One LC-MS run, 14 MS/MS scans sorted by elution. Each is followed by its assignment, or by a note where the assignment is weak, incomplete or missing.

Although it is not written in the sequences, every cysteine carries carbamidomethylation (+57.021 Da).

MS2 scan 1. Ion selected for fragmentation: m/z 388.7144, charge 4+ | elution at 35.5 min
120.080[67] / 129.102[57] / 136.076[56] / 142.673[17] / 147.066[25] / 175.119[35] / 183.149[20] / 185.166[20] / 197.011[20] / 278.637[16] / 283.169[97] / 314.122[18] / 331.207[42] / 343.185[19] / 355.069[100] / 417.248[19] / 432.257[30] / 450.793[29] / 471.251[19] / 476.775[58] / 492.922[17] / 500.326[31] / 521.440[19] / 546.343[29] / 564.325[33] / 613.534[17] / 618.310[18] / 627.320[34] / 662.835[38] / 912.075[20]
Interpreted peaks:
175.119 y1
331.207 y3
476.775 y8++
627.320 y11++
662.835 y12++
618.310 y11-H2O++
Matches: {"KVAGEDSRHQIGVR": "90%"}
Share of listed intensity explained: 22%
Bond coverage: 5 of 13
Neutral mass: 1550.828 Da

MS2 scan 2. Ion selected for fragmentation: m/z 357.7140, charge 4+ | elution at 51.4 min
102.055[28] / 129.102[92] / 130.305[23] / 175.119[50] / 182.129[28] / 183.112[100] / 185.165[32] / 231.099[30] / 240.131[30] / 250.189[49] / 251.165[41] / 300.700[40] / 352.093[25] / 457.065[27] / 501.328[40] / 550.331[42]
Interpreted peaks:
175.119 y1
501.328 y4
251.165 y4++
300.700 y5++
550.331 y9++
102.055 imm. E
Matches: {"QVTEEKLVAVRR": "90%"}
Share of listed intensity explained: 36%
Bond coverage: 4 of 11
Neutral mass: 1426.827 Da

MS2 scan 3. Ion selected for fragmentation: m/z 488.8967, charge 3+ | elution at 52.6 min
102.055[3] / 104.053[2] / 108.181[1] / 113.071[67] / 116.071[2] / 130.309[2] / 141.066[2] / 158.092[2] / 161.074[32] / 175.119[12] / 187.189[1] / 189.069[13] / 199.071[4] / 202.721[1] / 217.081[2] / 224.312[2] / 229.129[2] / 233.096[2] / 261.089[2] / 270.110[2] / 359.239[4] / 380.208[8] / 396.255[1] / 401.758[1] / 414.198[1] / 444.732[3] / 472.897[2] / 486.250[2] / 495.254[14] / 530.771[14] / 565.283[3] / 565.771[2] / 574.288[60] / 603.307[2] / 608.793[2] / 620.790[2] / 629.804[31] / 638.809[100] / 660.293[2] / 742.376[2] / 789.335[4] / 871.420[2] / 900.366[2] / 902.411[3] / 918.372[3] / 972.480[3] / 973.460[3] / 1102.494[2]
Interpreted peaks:
175.119 y1
359.239 y3
603.307 y5
380.208 y6++
444.732 y7++
495.254 y8++
530.771 y9++
574.288 y10++
638.809 y11++
189.069 b2
158.092 y1-NH3
229.129 y2-NH3
742.376 y6-NH3
871.420 y7-NH3
972.480 y8-NH3
486.250 y8-H2O++
565.283 y10-H2O++
565.771 y10-NH3++
629.804 y11-H2O++
161.074 a2
199.071 internal-ES-H2O
217.081 internal-ES
233.096 internal-ME-CO
261.089 internal-ME
102.055 imm. E
104.053 imm. M
Matches: {"GMESATERDELAR": "99%"}
Share of listed intensity explained: 75%
Bond coverage: 9 of 12
Neutral mass: 1463.668 Da

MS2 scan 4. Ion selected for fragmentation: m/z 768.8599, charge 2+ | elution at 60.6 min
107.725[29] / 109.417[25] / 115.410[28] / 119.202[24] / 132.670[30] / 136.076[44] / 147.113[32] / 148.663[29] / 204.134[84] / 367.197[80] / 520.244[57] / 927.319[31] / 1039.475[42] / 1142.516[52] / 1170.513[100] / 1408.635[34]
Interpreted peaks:
147.113 y1
204.134 y2
367.197 y3
1039.475 b9
520.244 b9++
1170.513 b10
136.076 imm. Y
Matches: {"RDIPNEENAMYGK": "90%"}
Share of listed intensity explained: 61%
Bond coverage: 4 of 12
Neutral mass: 1535.705 Da

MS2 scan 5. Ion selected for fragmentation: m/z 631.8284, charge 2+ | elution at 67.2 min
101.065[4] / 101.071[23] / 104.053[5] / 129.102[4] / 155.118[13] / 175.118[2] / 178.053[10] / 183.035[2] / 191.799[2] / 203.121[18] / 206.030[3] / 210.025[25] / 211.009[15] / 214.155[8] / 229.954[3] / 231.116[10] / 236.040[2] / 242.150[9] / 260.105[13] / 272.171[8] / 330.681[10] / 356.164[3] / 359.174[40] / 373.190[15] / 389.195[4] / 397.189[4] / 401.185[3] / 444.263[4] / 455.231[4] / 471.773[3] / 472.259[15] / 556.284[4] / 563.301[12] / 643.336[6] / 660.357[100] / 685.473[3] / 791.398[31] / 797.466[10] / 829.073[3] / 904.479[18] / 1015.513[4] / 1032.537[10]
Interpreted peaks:
175.118 y1
272.171 y2
563.301 y5
660.357 y6
330.681 y6++
791.398 y7
904.479 y8
1032.537 y9
231.116 b2
359.174 b3
472.259 b4
643.336 y6-NH3
1015.513 y9-NH3
455.231 b4-NH3
203.121 a2
444.263 a4
214.155 internal-QL-CO
242.150 internal-QL
260.105 internal-MQ
373.190 internal-MQL
389.195 internal-PPGH
101.071 imm. Q
104.053 imm. M
Matches: {"VMQLMPPGHPR": "99%"}
Share of listed intensity explained: 76%
Bond coverage: 7 of 10
Neutral mass: 1261.642 Da

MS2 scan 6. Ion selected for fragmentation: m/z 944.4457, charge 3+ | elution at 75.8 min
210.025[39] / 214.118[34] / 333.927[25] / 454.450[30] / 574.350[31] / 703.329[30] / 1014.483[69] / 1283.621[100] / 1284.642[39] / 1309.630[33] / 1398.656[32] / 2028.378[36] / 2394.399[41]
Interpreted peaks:
1014.483 y8
1283.621 y11
1398.656 y12
214.118 b2
Matches: {"NVIHDGSVFPTEHDPATPTTHEHHR": "60%", "something else": "40%"}
Neutral mass: 2830.315 Da

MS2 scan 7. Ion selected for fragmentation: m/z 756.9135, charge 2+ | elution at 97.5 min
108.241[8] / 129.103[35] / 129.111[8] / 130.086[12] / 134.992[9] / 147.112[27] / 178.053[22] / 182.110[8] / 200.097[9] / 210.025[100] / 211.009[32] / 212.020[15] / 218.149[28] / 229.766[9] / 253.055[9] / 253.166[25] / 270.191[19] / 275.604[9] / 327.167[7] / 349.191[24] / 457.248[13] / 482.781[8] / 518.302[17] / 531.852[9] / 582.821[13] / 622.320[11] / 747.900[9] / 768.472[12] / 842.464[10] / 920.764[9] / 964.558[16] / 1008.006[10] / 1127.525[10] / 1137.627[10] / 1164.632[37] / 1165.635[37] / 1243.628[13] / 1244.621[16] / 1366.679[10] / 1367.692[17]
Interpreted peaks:
147.112 y1
218.149 y2
349.191 y3
1243.628 y12
622.320 y12++
270.191 b2
964.558 b9
482.781 b9++
518.302 b10++
1164.632 b11
582.821 b11++
129.103 y1-H2O
130.086 y1-NH3
253.166 b2-NH3
747.900 prec-H2O++
1165.635 b11 isotope
1244.621 y12 isotope
Matches: {"LRPPNVSSLAEMAK": "90%"}
Share of listed intensity explained: 50%
Bond coverage: 6 of 13
Neutral mass: 1511.812 Da

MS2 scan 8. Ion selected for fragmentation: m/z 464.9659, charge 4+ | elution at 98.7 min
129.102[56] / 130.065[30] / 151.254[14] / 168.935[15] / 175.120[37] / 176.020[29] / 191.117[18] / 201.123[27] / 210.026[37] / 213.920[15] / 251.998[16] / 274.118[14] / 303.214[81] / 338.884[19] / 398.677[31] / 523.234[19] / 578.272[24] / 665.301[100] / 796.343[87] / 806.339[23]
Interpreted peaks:
175.120 y1
303.214 y2
578.272 y4
665.301 y5
796.343 y6
398.677 y6++
523.234 y12+++
Matches: {"AAFKDWNDLMSCDKR": "90%"}
Share of listed intensity explained: 55%
Bond coverage: 6 of 14
Neutral mass: 1855.834 Da

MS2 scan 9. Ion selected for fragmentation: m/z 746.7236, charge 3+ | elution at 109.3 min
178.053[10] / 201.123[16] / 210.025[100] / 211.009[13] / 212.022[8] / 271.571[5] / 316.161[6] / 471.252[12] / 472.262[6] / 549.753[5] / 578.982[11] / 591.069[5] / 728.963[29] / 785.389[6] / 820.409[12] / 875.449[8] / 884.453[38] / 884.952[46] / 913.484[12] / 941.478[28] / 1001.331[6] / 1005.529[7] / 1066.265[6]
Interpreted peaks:
913.484 y7
884.453 y14++
941.478 y15++
1005.529 y16++
471.252 b4
875.449 y14-H2O++
201.123 a2
884.952 y14++ isotope
Matches: {"DLKNPMRPPEFPTPWERK": "60%", "something else": "40%"}
Neutral mass: 2237.149 Da

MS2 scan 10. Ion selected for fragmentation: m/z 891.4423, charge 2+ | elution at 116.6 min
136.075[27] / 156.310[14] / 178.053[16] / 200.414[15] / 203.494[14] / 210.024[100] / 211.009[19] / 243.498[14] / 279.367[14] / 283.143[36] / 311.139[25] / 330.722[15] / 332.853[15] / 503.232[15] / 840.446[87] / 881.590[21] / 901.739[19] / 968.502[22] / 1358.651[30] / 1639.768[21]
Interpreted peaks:
840.446 y7
968.502 y8
1358.651 y11
311.139 b2
283.143 a2
136.075 imm. Y
Matches: {"FYLNEFQPNHFVAR": "90%"}
Share of listed intensity explained: 42%
Bond coverage: 4 of 13
Neutral mass: 1780.870 Da

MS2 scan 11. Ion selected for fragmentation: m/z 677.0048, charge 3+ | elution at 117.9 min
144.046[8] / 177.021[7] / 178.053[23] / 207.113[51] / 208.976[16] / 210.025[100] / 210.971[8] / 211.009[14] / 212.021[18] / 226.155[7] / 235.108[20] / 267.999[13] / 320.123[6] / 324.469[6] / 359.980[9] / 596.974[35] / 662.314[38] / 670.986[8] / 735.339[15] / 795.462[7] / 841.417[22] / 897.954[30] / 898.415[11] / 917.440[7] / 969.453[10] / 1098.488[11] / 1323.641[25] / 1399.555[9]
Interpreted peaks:
735.339 y6
898.415 y7
969.453 y8
1098.488 y9
1323.641 y11
662.314 y11++
841.417 y15++
897.954 y16++
235.108 b2
207.113 a2
226.155 internal-PK
Matches: {"SFLSTGLPKEAYTGSEWR": "90%"}
Share of listed intensity explained: 45%
Bond coverage: 7 of 17
Neutral mass: 2027.993 Da

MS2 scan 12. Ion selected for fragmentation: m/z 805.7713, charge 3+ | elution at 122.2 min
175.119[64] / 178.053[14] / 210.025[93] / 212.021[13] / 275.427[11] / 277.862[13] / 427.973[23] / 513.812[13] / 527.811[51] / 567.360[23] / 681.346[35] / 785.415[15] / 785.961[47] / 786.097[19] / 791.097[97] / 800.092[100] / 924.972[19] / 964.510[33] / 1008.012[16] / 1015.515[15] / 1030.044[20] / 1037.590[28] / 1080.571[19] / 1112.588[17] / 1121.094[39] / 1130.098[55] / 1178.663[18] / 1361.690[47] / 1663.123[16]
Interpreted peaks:
175.119 y1
1361.690 y12
681.346 y12++
924.972 y16++
1030.044 y18++
1080.571 y19++
1130.098 y20++
567.360 b5
527.811 b9++
964.510 b17++
1121.094 b20++
1037.590 b9-NH3
1112.588 b20-NH3++
800.092 prec-NH3+++
Matches: {"RVTPLPAYRPPQSYLMGLAER": "90%"}
Share of listed intensity explained: 57%
Bond coverage: 7 of 20
Neutral mass: 2414.292 Da

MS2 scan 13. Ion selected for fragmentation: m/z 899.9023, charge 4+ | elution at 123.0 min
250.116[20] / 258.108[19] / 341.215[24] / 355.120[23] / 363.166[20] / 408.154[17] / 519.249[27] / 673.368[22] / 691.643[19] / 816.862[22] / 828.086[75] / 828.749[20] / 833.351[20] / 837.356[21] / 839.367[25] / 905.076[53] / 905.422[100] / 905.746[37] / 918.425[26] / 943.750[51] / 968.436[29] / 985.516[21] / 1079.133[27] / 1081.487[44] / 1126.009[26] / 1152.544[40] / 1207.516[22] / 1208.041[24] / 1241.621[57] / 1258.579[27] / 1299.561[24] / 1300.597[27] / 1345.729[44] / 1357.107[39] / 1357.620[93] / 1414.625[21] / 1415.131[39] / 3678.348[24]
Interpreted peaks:
519.249 y4
918.425 y7
1081.487 y8
1152.544 y9
1126.009 y18++
1207.516 y19++
1357.107 y22++
905.076 y22+++
1414.625 y23++
363.166 b3
839.367 b21+++
1299.561 y21-H2O++
1357.620 y22++ isotope
1415.131 y23++ isotope
Matches: {"AYQENYDPTTYSTKHTMEHFAYNWVQTDR": "90%"}
Share of listed intensity explained: 39%
Bond coverage: 9 of 28
Neutral mass: 3595.580 Da

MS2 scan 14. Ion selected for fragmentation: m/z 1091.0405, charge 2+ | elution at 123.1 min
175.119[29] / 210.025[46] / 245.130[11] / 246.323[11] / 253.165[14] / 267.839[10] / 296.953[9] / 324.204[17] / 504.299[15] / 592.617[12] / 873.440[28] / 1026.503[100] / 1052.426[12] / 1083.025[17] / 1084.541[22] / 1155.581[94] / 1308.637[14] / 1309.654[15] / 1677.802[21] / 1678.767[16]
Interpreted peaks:
175.119 y1
873.440 y7
1084.541 y9
1155.581 y10
1677.802 y14
504.299 b4
1026.503 b8
1308.637 b11
253.165 b2-NH3
324.204 b3-NH3
245.130 internal-PF
Matches: {"LRAYPFYDAPNPPEFVER": "90%"}
Share of listed intensity explained: 71%
Bond coverage: 5 of 17
Neutral mass: 2180.066 Da

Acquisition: Species in the dataset: Leishmania tarentolae and Trypanosoma cruzi cruzi. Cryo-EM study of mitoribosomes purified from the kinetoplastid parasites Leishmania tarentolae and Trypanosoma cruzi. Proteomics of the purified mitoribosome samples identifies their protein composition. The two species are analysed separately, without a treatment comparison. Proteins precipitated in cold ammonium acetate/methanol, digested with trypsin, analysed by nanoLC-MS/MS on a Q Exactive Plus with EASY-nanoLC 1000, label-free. Digestion: trypsin.